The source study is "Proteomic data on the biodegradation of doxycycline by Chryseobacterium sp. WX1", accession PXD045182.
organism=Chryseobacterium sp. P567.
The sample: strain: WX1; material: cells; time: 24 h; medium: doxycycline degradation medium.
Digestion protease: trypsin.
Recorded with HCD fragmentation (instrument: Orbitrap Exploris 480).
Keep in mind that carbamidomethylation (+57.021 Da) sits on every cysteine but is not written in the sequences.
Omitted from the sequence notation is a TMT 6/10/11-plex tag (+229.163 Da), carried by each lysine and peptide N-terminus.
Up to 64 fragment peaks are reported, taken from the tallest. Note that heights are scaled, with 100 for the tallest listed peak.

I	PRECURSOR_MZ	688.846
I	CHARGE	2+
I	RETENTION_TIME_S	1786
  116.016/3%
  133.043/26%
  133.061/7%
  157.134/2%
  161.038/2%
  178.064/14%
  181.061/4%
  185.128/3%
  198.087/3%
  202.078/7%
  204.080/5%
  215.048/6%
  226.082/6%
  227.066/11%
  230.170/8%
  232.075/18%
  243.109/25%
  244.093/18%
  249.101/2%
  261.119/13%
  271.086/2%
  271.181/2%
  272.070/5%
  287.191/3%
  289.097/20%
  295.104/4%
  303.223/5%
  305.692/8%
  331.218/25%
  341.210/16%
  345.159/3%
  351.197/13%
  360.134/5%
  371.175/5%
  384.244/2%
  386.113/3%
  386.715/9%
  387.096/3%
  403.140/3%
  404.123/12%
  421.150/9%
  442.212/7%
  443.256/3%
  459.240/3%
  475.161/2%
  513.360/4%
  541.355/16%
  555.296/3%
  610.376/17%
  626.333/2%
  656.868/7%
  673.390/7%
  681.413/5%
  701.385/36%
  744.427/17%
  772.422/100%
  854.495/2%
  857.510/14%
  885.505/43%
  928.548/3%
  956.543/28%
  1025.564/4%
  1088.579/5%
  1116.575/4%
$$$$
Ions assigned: imm. C(cam) (133.043); y1 (133.061); int(AI-CO) (157.134); int(AI) (185.128); int(CA-CO) (204.080); cleaved tag (230.170); int(CA) (232.075); y2-H2O (243.109); y2-NH3 (244.093); y2 (261.119); int(CQ) (289.097); a1 (303.223); b1 (331.218); int(LCA) (345.159); int(ACQ) (360.134); int(PLC) (371.175); y3-H2O (403.140); y3-NH3 (404.123); y3 (421.150); int(PLCA) (442.212); y4-NH3 (475.161); a3 (513.360); b3 (541.355); int(PLCAI) (555.296); int(PLCAIA) (626.333); a4 (673.390); b4 (701.385); a5 (744.427); b5 (772.422); a6 (857.510); b6 (885.505); a7 (928.548); b7 (956.543); a8 (1088.579); b8 (1116.575)
Putative IDs:
- TPLCAIACQN, 99%
Mods: only the fixed ones | Theoretical neutral mass: 1375.6791 Da | Bonds covered: 8 of 9 | Measured neutral mass: 1375.677 Da | Cleavage: one end was not made by the enzyme | Residues whose order the peaks leave open: P2-L3